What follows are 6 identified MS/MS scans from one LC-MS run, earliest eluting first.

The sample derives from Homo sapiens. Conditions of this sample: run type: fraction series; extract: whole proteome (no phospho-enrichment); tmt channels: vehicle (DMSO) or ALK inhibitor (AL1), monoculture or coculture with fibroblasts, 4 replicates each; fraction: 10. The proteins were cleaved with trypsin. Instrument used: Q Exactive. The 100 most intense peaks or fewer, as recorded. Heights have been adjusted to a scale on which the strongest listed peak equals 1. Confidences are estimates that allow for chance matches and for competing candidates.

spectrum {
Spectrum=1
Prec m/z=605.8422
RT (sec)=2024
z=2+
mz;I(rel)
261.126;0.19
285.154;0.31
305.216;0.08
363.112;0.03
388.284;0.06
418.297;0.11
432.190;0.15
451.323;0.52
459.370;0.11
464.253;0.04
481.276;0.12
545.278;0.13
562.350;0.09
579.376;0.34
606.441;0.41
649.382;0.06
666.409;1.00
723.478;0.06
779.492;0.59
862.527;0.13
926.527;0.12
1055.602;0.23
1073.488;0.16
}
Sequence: GNIM[Oxidation]LSQK[TMTpro] (99%)
Modified residues: oxidation on M4 and a TMTpro tag on K8 | Molecular formula: C45[13C]7H92N12[15N]2O16S | Mass error: -1.1 ppm
Assignments:
* 666.41 = y3
* 779.49 = y4
* 451.32 = y1
* 579.38 = y2
* 285.15 = b3
* 261.13 = IM[Oxidation] internal
* 432.19 = b4
* 545.28 = b5
* 862.53 = y5-CH4SO
* 926.53 = y5
* 481.28 = b5-CH4SO
* 562.35 = y2-NH3
* 305.22 = cleaved tag
* 649.38 = y3-NH3

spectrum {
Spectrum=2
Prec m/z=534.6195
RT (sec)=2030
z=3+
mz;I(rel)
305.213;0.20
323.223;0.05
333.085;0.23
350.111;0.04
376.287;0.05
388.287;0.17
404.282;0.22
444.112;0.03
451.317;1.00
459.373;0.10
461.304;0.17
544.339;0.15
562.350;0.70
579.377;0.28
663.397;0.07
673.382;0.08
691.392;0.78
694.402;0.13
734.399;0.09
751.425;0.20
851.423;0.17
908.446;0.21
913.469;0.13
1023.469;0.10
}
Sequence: [TMTpro]-VGTEC[Carbamidomethyl]GN[Deamidated]QK[TMTpro] (99%)
Modified residues: a TMTpro tag on the N-terminus, carbamidomethylation on C5, deamidation on N7 and a TMTpro tag on K9 | Molecular formula: C54[13C]14H114N14[15N]4O23S | Mass error: -0.6 ppm
Assignments:
* 451.32 = y1
* 691.39 = b4
* 562.35 = b3
* 579.38 = y2
* 333.09 = C[Carbamidomethyl]GN[Deamidated] internal
* 404.28 = b1
* 908.45 = b6
* 751.43 = y4
* 305.21 = cleaved tag
* 461.30 = b2
* 851.42 = b5
* 544.34 = b3-H2O
* 694.40 = y3
* 1023.47 = b7
* 734.40 = y4-NH3
* 673.38 = b4-H2O
* 663.40 = a4
* 376.29 = a1

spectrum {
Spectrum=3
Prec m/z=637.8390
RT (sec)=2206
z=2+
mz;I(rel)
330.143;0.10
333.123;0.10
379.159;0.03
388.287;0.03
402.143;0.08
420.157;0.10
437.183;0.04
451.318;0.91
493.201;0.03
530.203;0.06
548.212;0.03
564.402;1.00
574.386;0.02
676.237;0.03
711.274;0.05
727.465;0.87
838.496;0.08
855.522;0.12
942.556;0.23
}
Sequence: SMNSQYLK[TMTpro] (99%)
Modified residues: a TMTpro tag on K8 | Molecular formula: C49[13C]7H92N12[15N]2O17S | Mass error: -2.1 ppm
Assignments:
* 564.40 = y2
* 451.32 = y1
* 727.47 = y3
* 942.56 = y5
* 855.52 = y4
* 333.12 = b3
* 420.16 = b4
* 402.14 = b4-H2O
* 838.50 = y4-NH3
* 530.20 = b5-H2O
* 711.27 = b6
* 493.20 = NSQY internal
* 548.21 = b5
* 379.16 = SQY internal

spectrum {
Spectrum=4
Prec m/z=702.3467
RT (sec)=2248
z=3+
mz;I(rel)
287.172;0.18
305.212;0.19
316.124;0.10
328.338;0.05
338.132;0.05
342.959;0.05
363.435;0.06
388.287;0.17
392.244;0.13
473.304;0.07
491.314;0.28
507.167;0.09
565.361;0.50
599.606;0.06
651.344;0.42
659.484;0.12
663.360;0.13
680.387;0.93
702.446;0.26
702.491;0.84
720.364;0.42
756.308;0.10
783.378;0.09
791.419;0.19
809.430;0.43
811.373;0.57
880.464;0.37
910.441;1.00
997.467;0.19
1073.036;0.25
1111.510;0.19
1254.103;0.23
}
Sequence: [TMTpro]-SVC[Carbamidomethyl]C[Carbamidomethyl]VSNNAEDNK[TMTpro] (99%)
Modified residues: a TMTpro tag on the N-terminus, carbamidomethylation on C3, carbamidomethylation on C4 and a TMTpro tag on K13 | Molecular formula: C72[13C]14H143N21[15N]4O31S2 | Mass error: +0.4 ppm | Peptide ends: one end was not made by the enzyme
Assignments:
* 910.44 = b5
* 680.39 = y3
* 811.37 = b4
* 565.36 = y2
* 809.43 = y4
* 651.34 = b3
* 880.46 = y5
* 491.31 = b2
* 997.47 = b6
* 791.42 = y4-H2O
* 305.21 = cleaved tag
* 1111.51 = b7
* 392.24 = b1
* 663.36 = y3-NH3
* 316.12 = SNN internal
* 783.38 = a4
* 507.17 = C[Carbamidomethyl]C[Carbamidomethyl]VS internal
* 473.30 = b2-H2O

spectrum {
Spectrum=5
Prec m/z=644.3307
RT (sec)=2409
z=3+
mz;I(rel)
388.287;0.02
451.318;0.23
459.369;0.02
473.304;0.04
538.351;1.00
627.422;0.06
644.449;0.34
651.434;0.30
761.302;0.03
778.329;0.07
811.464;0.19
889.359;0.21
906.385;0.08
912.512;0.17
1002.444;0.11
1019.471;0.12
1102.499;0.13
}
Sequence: QFAC[Carbamidomethyl]RDQITC[Carbamidomethyl]ISK[TMTpro] (99%)
Modified residues: carbamidomethylation on C4, carbamidomethylation on C10 and a TMTpro tag on K13 | Molecular formula: C75[13C]7H136N22[15N]2O25S2 | Mass error: -1.2 ppm
Assignments:
* 538.35 = y2
* 651.43 = y3
* 451.32 = y1
* 889.36 = b7-NH3
* 811.46 = y4
* 912.51 = y5
* 1102.50 = b9-H2O
* 1019.47 = b8
* 1002.44 = b8-NH3
* 906.39 = b7
* 778.33 = b6
* 761.30 = b6-NH3

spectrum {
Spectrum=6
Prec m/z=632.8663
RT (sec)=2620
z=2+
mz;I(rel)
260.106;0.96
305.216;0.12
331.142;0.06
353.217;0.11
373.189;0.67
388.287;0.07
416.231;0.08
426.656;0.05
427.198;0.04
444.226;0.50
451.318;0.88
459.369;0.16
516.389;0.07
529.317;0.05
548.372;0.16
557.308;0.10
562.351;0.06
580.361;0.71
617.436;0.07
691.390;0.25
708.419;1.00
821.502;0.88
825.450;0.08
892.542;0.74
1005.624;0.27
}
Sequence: C[Carbamidomethyl]VIALQEK[TMTpro] (99%)
Modified residues: carbamidomethylation on C1 and a TMTpro tag on K8 | Molecular formula: C49[13C]7H98N12[15N]2O16S | Mass error: -0.1 ppm
Assignments:
* 708.42 = y3
* 260.11 = b2
* 821.50 = y4
* 451.32 = y1
* 892.54 = y5
* 580.36 = y2
* 373.19 = b3
* 444.23 = b4
* 1005.62 = y6
* 691.39 = y3-NH3
* 557.31 = b5
* 416.23 = a4
* 562.35 = y2-H2O
* 529.32 = a5